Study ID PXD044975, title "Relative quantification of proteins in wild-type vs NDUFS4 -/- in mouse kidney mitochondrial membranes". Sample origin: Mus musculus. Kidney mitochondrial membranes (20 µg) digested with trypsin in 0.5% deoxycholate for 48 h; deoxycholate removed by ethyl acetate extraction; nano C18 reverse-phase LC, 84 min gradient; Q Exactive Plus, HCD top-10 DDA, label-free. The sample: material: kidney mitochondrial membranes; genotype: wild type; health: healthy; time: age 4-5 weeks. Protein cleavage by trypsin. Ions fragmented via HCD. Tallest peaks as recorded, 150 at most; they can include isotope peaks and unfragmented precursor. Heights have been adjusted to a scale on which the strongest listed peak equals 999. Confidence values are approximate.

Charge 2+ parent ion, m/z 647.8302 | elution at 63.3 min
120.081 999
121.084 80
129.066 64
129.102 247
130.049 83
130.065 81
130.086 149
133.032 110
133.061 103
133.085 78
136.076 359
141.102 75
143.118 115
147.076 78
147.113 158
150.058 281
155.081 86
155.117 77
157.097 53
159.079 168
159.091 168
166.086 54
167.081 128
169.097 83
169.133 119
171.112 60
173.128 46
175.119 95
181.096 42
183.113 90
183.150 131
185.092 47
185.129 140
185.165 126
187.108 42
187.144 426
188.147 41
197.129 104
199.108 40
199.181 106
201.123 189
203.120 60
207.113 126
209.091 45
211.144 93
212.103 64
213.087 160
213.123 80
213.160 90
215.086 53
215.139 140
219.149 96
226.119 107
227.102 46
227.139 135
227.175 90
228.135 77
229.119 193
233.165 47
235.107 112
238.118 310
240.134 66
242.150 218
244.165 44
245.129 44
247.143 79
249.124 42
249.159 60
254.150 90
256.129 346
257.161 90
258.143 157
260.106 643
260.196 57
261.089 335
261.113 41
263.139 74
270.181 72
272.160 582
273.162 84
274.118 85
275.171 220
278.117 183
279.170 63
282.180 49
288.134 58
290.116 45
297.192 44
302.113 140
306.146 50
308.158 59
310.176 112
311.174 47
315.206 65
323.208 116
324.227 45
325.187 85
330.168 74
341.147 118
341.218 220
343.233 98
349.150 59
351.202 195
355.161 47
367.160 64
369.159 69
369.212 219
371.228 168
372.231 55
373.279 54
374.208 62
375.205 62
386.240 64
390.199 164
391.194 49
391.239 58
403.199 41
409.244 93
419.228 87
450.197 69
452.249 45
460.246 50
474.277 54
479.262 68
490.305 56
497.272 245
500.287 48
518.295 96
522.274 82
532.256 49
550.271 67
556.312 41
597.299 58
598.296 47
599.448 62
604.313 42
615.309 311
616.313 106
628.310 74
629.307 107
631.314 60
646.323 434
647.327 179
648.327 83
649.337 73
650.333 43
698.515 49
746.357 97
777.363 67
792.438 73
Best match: TGLVFMPGTIQM
How sure: very high
Calculated mass: 1293.6461 Da; Mass error: -0.2 ppm; Share of listed intensity explained: 31%; Cleavages seen: 6 of 11; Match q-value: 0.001; Peptide ends: one end was not made by the enzyme
Peak annotations: 120.081 imm. F, 121.084 imm. F M+1, 150.058 y1, 159.079 b2, 238.118 PGT-H2O internal, 244.165 a3, 254.150 b3-H2O, 256.129 PGT internal, 260.106 y2-H2O, 261.089 y2-NH3, 270.181 GLV internal, 272.160 b3, 273.162 b3 M+1, 278.117 y2, 343.233 a4, 369.212 PGTI internal, 371.228 b4, 372.231 b4 M+1, 490.305 a5, 497.272 PGTIQ internal, 500.287 b5-H2O, 518.295 b5, 628.310 y6-H2O, 777.363 y7